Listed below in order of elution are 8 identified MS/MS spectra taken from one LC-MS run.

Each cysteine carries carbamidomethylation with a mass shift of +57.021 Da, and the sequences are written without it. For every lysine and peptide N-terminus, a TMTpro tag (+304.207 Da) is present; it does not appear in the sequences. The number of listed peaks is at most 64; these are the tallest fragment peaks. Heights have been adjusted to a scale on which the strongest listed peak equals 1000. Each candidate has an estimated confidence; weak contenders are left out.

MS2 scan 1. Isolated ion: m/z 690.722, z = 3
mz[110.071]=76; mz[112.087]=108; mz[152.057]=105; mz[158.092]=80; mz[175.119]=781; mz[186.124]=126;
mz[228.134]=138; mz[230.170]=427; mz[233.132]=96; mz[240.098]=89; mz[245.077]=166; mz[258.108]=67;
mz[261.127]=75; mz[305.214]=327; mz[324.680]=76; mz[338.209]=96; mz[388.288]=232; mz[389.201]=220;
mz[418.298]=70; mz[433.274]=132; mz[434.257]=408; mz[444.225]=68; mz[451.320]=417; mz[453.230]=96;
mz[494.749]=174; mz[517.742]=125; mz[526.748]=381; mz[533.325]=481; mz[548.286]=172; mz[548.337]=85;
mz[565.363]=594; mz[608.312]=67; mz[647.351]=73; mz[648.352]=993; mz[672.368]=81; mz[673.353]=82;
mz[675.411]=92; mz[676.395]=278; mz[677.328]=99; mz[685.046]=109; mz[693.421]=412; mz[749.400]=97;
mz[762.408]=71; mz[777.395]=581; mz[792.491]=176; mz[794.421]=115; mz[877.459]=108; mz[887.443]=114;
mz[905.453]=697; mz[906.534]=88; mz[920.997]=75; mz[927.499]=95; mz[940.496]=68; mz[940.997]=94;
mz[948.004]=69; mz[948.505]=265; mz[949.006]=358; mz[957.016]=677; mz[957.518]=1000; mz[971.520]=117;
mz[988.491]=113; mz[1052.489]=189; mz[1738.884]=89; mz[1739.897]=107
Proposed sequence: IEREKEELMER
Match confidence: 90%
Modified residues: only the fixed ones; Chemical formula: C76[13C]14H154N20[15N]4O28S; Monoisotopic mass: 2069.1436 Da; Bonds covered: 5 of 10
Ions assigned:
175.119 y_1
548.286 y_4
677.328 y_5
762.408 y_9^2+
418.298 b_1
158.092 y_1-NH3
685.046 precursor-NH3^3+
112.087 imm(R-NH3)
305.214 cleaved tag
Probable co-eluting peptide: EVDEQM[+15.9949]LNVQNK (3+), giving y_1 451.320, b_2 533.325, y_2 565.363, b_3 648.352, y_3 693.421, b_4 777.395, y_4 792.491, b_5 905.453, y_5 906.534, b_6 1052.489

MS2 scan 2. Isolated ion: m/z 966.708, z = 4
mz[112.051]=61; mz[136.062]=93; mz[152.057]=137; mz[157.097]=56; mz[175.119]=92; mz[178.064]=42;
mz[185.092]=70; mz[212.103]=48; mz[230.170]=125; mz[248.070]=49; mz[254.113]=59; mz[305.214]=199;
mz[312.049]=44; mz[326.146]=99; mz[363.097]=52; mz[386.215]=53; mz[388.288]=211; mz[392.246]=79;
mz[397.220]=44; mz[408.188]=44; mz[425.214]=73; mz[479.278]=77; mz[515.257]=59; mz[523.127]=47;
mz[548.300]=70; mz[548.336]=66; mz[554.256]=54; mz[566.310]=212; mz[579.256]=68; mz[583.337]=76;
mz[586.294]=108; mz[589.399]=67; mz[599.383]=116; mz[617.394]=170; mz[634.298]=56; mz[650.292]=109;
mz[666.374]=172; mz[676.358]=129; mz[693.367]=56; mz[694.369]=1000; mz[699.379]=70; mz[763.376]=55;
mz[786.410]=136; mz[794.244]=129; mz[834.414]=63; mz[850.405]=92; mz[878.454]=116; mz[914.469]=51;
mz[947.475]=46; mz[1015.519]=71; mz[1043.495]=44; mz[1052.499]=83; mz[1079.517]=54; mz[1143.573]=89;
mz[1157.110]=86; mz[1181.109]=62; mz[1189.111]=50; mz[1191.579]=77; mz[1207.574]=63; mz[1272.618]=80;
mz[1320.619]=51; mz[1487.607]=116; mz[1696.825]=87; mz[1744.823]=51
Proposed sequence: SSSQPSSCCSDPSKPGGNVEGATQSLAEQM[+15.9949]R
Match confidence: 90%
Modified residues: oxidation on M30; Chemical formula: C142[13C]14H257N43[15N]4O60S3; Monoisotopic mass: 3862.8017 Da; Bonds covered: 14 of 30; Protein: Sequestosome-1 (SQSTM1, Q13501); Taxon: Homo sapiens
Ions assigned:
175.119 y_1
579.256 y_4
650.292 y_5
763.376 y_6
850.405 y_7
1079.517 y_9
1207.574 y_11
1189.111 y_20^2+
392.246 b_1
479.278 b_2
566.310 b_3
694.369 b_4
878.454 b_6
1487.607 b_11
1052.499 b_14^2+
386.215 y_3-CH4SO
515.257 y_4-CH4SO
586.294 y_5-CH4SO
699.379 y_6-CH4SO
786.410 y_7-CH4SO
914.469 y_8-CH4SO
1015.519 y_9-CH4SO
1143.573 y_11-CH4SO
1272.618 y_12-CH4SO
1696.825 y_17-CH4SO
1157.110 y_20-CH4SO^2+
548.300 b_3-H2O
676.358 b_4-H2O
947.475 b_7-H2O
1043.495 b_14-H2O^2+
1320.619 b_20-NH3^2+
666.374 a_4
157.097 PS-CO internal
185.092 PS internal
212.103 PGG internal
248.070 SC internal
326.146 PGGN internal
363.097 CSD internal
425.214 PGGNV internal
523.127 CCSD internal
554.256 PGGNVE internal
599.383 PSK-H2O internal
617.394 PSK internal
305.214 cleaved tag

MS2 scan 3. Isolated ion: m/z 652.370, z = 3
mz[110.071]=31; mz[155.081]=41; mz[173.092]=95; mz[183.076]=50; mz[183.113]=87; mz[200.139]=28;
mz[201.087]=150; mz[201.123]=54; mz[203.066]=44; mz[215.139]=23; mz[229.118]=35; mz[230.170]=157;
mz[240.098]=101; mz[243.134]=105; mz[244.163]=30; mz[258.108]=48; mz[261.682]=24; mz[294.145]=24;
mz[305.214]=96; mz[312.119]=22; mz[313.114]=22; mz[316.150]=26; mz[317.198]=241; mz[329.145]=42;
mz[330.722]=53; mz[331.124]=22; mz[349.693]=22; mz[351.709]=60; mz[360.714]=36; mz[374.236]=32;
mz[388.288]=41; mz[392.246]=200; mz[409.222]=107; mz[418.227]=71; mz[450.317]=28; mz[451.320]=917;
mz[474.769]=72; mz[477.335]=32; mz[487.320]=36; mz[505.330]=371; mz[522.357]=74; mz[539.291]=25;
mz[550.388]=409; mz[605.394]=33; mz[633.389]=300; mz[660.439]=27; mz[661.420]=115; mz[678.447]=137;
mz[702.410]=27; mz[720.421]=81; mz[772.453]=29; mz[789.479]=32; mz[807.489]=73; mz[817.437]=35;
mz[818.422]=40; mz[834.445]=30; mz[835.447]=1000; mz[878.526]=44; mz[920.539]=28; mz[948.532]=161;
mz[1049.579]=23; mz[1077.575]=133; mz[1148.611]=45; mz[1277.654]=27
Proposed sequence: SLQSDLEAEQVK
Match confidence: 99%
Modified residues: only the fixed ones; Chemical formula: C72[13C]14H145N17[15N]4O29; Monoisotopic mass: 1954.0868 Da; Bonds covered: 11 of 11; Protein: Utrophin (UTRN, P46939); Taxon: Homo sapiens
Ions assigned:
451.320 y_1
550.388 y_2
678.447 y_3
807.489 y_4
878.526 y_5
392.246 b_1
505.330 b_2
633.389 b_3
720.421 b_4
835.447 b_5
948.532 b_6
1077.575 b_7
1148.611 b_8
1277.654 b_9
660.439 y_3-H2O
661.420 y_3-NH3
789.479 y_4-H2O
487.320 b_2-H2O
702.410 b_4-H2O
817.437 b_5-H2O
818.422 b_5-NH3
477.335 a_2
605.394 a_3
920.539 a_6
1049.579 a_7
173.092 EA-CO internal
183.076 EA-H2O internal
201.087 EA internal
201.123 DL-CO internal
203.066 SD internal
215.139 LE-CO internal
229.118 DL internal
240.098 EQ-H2O internal
243.134 LE internal
258.108 EQ internal
313.114 QSD-H2O internal
316.150 SDL internal
329.145 AEQ internal
331.124 QSD internal
305.214 cleaved tag

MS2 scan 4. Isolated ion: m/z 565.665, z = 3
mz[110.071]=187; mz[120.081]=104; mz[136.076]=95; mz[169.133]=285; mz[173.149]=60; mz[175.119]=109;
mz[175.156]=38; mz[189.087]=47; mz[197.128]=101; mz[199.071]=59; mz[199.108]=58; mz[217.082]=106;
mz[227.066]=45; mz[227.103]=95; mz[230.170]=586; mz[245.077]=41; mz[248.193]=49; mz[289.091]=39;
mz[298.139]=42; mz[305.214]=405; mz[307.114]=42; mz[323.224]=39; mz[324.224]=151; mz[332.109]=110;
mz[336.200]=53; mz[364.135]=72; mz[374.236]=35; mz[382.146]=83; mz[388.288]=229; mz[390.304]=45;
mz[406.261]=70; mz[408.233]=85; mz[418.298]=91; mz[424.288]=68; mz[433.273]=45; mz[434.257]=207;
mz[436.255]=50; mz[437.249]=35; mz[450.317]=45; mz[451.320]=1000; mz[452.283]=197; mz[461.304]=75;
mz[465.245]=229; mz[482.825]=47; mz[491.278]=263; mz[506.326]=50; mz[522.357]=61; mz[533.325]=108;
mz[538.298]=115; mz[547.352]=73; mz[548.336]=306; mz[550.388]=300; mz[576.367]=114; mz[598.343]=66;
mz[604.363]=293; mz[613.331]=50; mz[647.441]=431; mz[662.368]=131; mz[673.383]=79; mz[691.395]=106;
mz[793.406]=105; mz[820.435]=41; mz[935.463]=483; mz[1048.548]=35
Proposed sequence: EGISEDLPVK
Match confidence: 99%
Modified residues: only the fixed ones; Chemical formula: C63[13C]14H129N13[15N]4O24; Monoisotopic mass: 1693.9747 Da; Bonds covered: 9 of 9; Protein: E3 ubiquitin-protein ligase MYCBP2 (MYCBP2, O75592); Taxon: Homo sapiens
Ions assigned:
451.320 y_1
550.388 y_2
647.441 y_3
324.224 y_3^2+
434.257 b_1
491.278 b_2
604.363 b_3
691.395 b_4
820.435 b_5
935.463 b_6
1048.548 b_7
673.383 b_4-H2O
406.261 a_1
576.367 a_3
169.133 PV-CO internal
189.087 SE-CO internal
197.128 PV internal
199.071 SE-H2O internal
217.082 SE internal
227.066 ED-H2O internal
245.077 ED internal
332.109 SED internal
305.214 cleaved tag

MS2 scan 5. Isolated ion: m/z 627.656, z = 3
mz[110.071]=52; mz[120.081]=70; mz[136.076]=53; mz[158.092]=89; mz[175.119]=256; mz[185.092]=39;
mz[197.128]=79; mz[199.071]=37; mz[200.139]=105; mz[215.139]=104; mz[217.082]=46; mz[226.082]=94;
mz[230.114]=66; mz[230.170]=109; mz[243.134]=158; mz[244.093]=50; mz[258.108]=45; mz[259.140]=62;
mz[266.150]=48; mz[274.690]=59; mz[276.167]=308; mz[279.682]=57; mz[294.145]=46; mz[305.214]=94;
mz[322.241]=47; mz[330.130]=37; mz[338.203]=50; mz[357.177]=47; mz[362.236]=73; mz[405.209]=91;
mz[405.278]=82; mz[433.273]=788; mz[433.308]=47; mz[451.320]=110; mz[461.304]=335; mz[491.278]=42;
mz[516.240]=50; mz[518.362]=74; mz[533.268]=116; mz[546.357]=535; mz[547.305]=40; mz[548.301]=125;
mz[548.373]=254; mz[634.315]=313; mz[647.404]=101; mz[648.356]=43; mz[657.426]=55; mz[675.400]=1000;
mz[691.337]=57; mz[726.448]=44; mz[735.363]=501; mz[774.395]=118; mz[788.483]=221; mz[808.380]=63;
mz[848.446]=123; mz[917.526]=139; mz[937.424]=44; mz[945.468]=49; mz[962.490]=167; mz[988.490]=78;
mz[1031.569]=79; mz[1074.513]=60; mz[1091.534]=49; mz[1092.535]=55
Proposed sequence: GVPVSEAECTAMGLR
Match confidence: 90%
Modified residues: only the fixed ones; Chemical formula: C72[13C]7H134N20[15N]2O26S2; Monoisotopic mass: 1879.9457 Da; Bonds covered: 8 of 14
Ions assigned:
175.119 y_1
547.305 y_5
648.356 y_6
808.380 y_7
937.424 y_8
362.236 b_1
461.304 b_2
657.426 b_4
158.092 y_1-NH3
726.448 b_5-H2O
433.308 a_2
305.214 cleaved tag
Probable co-eluting peptide: QLELENLTTQETR (3+), giving y_2 276.167, y_3 405.209, y_4 533.268, b_2 546.357, y_5 634.315, b_3 675.400, y_6 735.363, b_4 788.483, y_7 848.446, b_5 917.526, y_8 962.490, b_6 1031.569, y_9 1091.534

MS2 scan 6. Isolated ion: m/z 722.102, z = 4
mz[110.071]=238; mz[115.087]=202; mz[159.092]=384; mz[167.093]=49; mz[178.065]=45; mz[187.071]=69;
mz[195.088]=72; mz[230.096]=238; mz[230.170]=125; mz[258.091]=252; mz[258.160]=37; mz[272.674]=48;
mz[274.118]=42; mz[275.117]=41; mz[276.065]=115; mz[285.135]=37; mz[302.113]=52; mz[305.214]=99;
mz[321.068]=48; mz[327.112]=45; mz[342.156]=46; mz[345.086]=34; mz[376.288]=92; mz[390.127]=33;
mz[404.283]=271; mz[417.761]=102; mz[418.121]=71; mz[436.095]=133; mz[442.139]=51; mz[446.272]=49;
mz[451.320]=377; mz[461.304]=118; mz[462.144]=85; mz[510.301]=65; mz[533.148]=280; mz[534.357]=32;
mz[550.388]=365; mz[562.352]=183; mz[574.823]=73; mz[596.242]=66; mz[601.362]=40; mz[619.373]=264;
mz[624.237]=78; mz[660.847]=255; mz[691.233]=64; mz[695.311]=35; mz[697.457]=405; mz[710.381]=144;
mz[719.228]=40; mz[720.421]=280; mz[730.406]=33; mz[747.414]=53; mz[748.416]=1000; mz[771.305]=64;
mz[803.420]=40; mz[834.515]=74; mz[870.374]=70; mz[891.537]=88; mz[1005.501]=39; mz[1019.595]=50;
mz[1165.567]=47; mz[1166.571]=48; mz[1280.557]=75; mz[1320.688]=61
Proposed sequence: VGTGEPCCDWVGDEGAGHFVK
Match confidence: 99%
Modified residues: only the fixed ones; Chemical formula: C113[13C]14H191N29[15N]4O39S2; Monoisotopic mass: 2884.3769 Da; Bonds covered: 16 of 20; Protein: 6-phosphogluconate dehydrogenase, decarboxylating (PGD, P52209); Taxon: Homo sapiens
Ions assigned:
451.320 y_1
550.388 y_2
697.457 y_3
834.515 y_4
417.761 y_4^2+
891.537 y_5
446.272 y_5^2+
1019.595 y_7
510.301 y_7^2+
574.823 y_8^2+
1320.688 y_10
660.847 y_10^2+
710.381 y_11^2+
803.420 y_12^2+
404.283 b_1
461.304 b_2
562.352 b_3
619.373 b_4
748.416 b_5
1005.501 b_7
1280.557 b_9
601.362 b_4-H2O
730.406 b_5-H2O
376.288 a_1
534.357 a_3
720.421 a_5
167.093 GH-CO internal
187.071 GE internal
195.088 GH internal
230.096 PC-CO internal
258.091 PC internal
274.118 DW-CO internal
276.065 CD internal
285.135 HF internal
302.113 DW internal
321.068 CC internal
342.156 GHF internal
418.121 PCC internal
436.095 CCD internal
462.144 CDW internal
533.148 PCCD internal
719.228 PCCDW internal
110.071 imm(H)
159.092 imm(W)
305.214 cleaved tag

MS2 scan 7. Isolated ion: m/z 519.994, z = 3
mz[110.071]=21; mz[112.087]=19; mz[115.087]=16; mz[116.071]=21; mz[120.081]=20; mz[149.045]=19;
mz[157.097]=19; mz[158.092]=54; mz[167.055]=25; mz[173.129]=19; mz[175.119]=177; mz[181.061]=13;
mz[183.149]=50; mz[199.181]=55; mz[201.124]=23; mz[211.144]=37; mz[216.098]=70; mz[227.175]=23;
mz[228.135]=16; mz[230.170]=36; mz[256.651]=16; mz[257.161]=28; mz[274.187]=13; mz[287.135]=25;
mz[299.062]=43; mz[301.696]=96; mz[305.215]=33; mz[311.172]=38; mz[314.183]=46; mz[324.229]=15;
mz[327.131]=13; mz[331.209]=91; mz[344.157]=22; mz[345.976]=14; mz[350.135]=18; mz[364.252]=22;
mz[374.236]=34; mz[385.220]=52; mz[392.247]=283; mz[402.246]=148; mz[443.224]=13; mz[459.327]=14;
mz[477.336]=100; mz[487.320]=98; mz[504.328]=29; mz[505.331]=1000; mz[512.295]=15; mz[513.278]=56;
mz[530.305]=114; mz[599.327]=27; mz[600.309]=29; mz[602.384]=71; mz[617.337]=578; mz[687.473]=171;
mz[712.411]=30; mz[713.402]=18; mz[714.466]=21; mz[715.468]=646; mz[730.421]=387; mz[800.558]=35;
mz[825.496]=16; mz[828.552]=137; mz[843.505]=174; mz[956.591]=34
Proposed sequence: SLPLLLSQAGVR
Match confidence: 99%
Modified residues: only the fixed ones; Chemical formula: C64[13C]7H125N17[15N]2O19; Monoisotopic mass: 1556.9575 Da; Bonds covered: 11 of 11; Protein: N-sulphoglucosamine sulphohydrolase (SGSH, P51688); Taxon: Homo sapiens
Ions assigned:
175.119 y_1
274.187 y_2
331.209 y_3
402.246 y_4
530.305 y_5
617.337 y_6
730.421 y_7
843.505 y_8
956.591 y_9
392.247 b_1
505.331 b_2
602.384 b_3
715.468 b_4
828.552 b_5
158.092 y_1-NH3
257.161 y_2-NH3
314.183 y_3-NH3
385.220 y_4-NH3
513.278 y_5-NH3
599.327 y_6-H2O
600.309 y_6-NH3
712.411 y_7-H2O
825.496 y_8-H2O
487.320 b_2-H2O
364.252 a_1
477.336 a_2
687.473 a_4
800.558 a_5
157.097 GV internal
173.129 LS-CO internal
183.149 LP-CO internal
199.181 LL-CO internal
201.124 LS internal
211.144 LP internal
216.098 SQ internal
227.175 LL internal
228.135 AGV internal
287.135 SQA internal
324.229 LPL internal
344.157 SQAG internal
112.087 imm(R-NH3)
305.215 cleaved tag

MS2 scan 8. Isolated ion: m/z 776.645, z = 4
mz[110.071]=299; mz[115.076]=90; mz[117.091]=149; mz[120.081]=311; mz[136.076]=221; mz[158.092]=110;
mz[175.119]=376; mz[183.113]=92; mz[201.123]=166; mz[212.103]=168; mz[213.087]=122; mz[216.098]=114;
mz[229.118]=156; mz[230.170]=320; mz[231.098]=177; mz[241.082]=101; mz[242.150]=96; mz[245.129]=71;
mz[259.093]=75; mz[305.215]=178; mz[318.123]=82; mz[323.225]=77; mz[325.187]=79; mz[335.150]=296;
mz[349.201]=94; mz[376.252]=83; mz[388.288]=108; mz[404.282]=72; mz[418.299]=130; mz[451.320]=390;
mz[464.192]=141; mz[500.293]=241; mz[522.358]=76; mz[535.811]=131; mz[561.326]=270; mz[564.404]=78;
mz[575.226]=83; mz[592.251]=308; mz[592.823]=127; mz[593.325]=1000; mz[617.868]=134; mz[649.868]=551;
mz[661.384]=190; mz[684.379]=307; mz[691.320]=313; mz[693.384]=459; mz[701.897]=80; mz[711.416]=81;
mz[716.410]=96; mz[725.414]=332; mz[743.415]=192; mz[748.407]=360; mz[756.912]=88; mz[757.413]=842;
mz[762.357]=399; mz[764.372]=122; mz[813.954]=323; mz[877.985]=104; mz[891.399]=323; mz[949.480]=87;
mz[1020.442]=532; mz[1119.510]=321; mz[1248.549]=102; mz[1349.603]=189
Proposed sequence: KM[+15.9949]DADLSQLQTEVEEAVQECR
Match confidence: 99%
Modified residues: oxidation on M2; Chemical formula: C116[13C]14H217N31[15N]4O47S2; Monoisotopic mass: 3102.5459 Da; Bonds covered: 18 of 20; Protein: Myosin-7 (MYH7, P12883); Taxon: Homo sapiens
Ions assigned:
175.119 y_1
335.150 y_2
464.192 y_3
592.251 y_4
691.320 y_5
762.357 y_6
891.399 y_7
1020.442 y_8
1119.510 y_9
1248.549 y_10
1349.603 y_11
500.293 b_3^2+
535.811 b_4^2+
593.325 b_5^2+
649.868 b_6^2+
693.384 b_7^2+
757.413 b_8^2+
813.954 b_9^2+
877.985 b_10^2+
158.092 y_1-NH3
318.123 y_2-NH3
575.226 y_4-NH3
684.379 b_7-H2O^2+
748.407 b_8-H2O^2+
183.113 LS-H2O internal
201.123 LS internal
213.087 TE-H2O internal
216.098 SQ internal
229.118 DL internal
231.098 TE internal
241.082 EE-H2O internal
242.150 QL internal
259.093 EE internal
305.215 cleaved tag

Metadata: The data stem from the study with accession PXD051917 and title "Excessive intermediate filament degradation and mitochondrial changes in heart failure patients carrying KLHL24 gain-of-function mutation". The sample was obtained from Homo sapiens. Cleavage enzyme: trypsin. The fragmentation method was HCD, and the measurements were made on Orbitrap Exploris 480.